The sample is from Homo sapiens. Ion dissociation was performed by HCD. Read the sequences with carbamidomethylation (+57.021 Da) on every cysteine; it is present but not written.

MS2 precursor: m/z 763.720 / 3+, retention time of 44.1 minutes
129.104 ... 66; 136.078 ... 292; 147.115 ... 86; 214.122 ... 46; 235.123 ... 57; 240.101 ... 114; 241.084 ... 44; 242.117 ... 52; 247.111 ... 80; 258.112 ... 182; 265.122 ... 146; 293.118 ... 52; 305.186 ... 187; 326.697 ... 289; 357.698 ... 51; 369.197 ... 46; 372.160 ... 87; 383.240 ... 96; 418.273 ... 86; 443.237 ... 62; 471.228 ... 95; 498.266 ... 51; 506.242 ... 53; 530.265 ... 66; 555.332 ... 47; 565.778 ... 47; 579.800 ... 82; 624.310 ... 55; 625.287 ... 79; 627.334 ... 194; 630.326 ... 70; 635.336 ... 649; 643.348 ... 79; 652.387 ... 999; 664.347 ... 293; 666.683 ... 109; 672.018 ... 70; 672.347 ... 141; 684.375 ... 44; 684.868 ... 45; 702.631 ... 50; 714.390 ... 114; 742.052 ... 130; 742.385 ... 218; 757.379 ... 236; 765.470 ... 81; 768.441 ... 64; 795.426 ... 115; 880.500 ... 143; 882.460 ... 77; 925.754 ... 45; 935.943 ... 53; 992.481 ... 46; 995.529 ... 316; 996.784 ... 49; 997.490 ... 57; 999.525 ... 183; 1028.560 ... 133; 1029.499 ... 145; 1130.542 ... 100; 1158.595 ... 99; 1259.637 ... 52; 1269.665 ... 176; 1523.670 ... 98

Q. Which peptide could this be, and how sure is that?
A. QYPVRPASMTYDDIPHLSAK
Estimated probability: 99%
Other contenders: n/a

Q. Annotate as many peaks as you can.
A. y1-H2O at 129.104; Y immonium at 136.078; y1 at 147.115; internal-PH at 235.123; internal-TY-H2O at 247.111; internal-TY at 265.122; y3 at 305.186; y6++ at 326.697; b3-NH3 at 372.160; y7++ at 383.240; y4 at 418.273; b4-NH3 at 471.228; y9++ at 498.266; y5 at 555.332; y10++ at 579.800; b5-NH3 at 627.334; y11++ at 630.326; y6 at 652.387; y18+++ at 666.683; y7 at 765.470; b7-NH3 at 795.426; y8 at 880.500; b8-NH3 at 882.460; y9 at 995.529; y18++ at 999.525; y10 at 1158.595; y11 at 1259.637